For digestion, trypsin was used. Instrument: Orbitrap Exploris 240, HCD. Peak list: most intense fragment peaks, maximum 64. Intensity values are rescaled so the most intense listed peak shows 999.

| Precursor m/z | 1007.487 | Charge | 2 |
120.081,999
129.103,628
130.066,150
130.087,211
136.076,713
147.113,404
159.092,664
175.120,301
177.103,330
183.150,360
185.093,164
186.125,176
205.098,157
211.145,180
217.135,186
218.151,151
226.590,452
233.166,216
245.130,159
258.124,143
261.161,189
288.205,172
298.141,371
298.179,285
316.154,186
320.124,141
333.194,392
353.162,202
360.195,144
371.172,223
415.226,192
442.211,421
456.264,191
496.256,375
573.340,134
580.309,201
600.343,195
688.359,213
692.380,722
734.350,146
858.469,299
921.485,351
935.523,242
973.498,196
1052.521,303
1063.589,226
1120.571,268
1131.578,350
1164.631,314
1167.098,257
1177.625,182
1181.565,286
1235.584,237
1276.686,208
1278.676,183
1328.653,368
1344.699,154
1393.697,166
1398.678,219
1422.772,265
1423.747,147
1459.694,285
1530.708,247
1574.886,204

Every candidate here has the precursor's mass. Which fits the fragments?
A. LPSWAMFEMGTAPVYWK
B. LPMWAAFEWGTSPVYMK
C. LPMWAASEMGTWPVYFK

A (LPSWAMFEMGTAPVYWK). Tally of matched b and y ions: 12 for A, 2 for B and 2 for C.

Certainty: 99%
Marked peaks: immonium F at 120.08, y1-H2O at 129.10, y1-NH3 at 130.09, immonium Y at 136.08, y1 at 147.11, immonium W at 159.09, a2 at 183.15, int(PS) at 185.09, b2 at 211.15, int(WA) at 258.12, b3 at 298.18, y2 at 333.19, int(PSW-H2O) at 353.16, int(PVY) at 360.20, int(PSW) at 371.17, int(PSWA) at 442.21, y3 at 496.26, y5 at 692.38, y8 at 921.49, y9 at 1052.52, y10 at 1181.57, y11 at 1328.65, y12 at 1459.69, y13 at 1530.71
Apparently also in the isolation window: GFDPFGLGKPAEYLQYDFDGLDQNLAK, 3+, precursor 1006.82. Ions: b2 at 205.10, y2 at 218.15, b3 at 320.12, y5 at 573.34, b7 at 734.35, y8 at 858.47, y9 at 973.50, y10 at 1120.57